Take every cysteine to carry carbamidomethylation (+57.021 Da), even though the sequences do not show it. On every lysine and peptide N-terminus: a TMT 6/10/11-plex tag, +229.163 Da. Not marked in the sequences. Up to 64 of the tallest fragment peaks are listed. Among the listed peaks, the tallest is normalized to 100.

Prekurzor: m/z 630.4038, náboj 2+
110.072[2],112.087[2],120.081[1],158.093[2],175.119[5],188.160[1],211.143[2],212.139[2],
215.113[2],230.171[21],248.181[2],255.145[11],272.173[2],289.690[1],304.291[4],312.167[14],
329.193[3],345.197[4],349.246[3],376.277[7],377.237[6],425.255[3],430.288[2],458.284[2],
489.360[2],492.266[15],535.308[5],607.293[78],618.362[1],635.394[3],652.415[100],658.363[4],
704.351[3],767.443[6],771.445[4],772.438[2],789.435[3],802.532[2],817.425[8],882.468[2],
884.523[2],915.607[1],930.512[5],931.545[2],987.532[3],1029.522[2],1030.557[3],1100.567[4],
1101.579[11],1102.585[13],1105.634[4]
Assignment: DIAEIIK (good, 90%)
Mass error: +2.2 ppm
Intensity explained: 13%
Bonds covered: 5 of 6
Peak annotations: 230.17 = intact tag; 345.20 = b1; 376.28 = y1; 430.29 = a2; 458.28 = b2; 489.36 = y2; 658.36 = b4; 771.45 = b5; 802.53 = y5; 884.52 = b6; 915.61 = y6

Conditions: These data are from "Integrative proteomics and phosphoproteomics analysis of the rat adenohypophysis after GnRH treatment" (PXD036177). Species sampled: Rattus norvegicus. The sample: material: adenohypophysis; multiplexed conditions: negative control and GnRH (gonadorelin) treated. Peptides were produced with trypsin as the protease. Acquisition details: instrument Q Exactive HF, fragmentation HCD.